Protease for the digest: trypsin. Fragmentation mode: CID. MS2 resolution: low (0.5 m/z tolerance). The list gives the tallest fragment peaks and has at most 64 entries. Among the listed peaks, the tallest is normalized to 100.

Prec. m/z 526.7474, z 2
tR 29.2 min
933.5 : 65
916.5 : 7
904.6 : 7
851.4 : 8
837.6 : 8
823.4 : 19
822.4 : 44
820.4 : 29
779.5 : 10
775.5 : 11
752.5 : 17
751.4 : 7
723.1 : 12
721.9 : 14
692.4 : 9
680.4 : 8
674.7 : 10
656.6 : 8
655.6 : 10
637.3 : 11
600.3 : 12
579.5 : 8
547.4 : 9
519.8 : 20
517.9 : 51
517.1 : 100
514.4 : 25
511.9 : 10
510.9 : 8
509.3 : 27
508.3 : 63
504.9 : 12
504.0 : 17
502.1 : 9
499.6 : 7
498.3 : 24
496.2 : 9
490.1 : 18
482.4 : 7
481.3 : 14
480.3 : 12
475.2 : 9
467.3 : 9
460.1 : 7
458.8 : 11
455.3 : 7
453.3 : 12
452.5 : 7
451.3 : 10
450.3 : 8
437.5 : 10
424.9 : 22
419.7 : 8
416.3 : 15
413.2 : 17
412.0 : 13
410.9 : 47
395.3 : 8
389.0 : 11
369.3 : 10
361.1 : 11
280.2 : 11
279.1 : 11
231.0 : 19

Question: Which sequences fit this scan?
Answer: DNADFEKIT
Confidence: almost certain
Lower-ranked matches: n/a

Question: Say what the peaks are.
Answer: 361.1 is y3; 410.9 is b7++; 416.3 is b4; 637.3 is y5; 692.4 is b6; 752.5 is y6; 820.4 is b7; 823.4 is y7; 916.5 is b8-NH3; 933.5 is b8

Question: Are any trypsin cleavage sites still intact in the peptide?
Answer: Missed sites: 1, after K7.

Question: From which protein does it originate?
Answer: Uncharacterized lipoprotein YcdA (ycdA, O34538), residues 190 to 198.